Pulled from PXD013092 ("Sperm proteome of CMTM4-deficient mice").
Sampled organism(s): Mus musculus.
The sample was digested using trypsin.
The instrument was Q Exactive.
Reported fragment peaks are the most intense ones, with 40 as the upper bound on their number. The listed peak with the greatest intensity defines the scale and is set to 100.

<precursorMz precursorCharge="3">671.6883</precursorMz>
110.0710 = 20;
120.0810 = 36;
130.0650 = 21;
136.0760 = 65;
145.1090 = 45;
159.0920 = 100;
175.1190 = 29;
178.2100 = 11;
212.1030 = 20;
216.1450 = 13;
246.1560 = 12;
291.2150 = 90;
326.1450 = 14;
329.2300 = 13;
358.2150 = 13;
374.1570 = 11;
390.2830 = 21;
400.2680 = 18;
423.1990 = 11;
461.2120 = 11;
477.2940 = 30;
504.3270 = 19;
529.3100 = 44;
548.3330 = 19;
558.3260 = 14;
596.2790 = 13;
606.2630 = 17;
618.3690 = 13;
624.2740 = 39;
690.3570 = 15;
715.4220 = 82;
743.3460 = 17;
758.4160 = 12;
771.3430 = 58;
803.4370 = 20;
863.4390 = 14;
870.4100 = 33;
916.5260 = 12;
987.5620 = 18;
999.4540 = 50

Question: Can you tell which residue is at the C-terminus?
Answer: It is lysine (K).

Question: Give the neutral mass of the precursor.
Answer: 2012.043 Da, found by subtracting 1.00728 from the m/z and multiplying the difference by 3.

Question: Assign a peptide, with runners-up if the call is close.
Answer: DLGHPGLLLAYGEEAWK(itraq4)
Match confidence: very high, 99%
Also possible: none found

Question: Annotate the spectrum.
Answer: 110.0710 imm H, 136.0760 imm Y, 145.1090 intact tag, 159.0920 imm W, 212.1030 b4^2, 291.2150 y1, 423.1990 b4, 477.2940 y2, 548.3330 y3, 690.3570 b7, 803.4370 b8, 863.4390 y6, 916.5260 b9, 987.5620 b10

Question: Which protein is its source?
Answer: Ciliary microtubule inner protein 2A (Cimip2a, Q9D4K5), residues 147 to 163.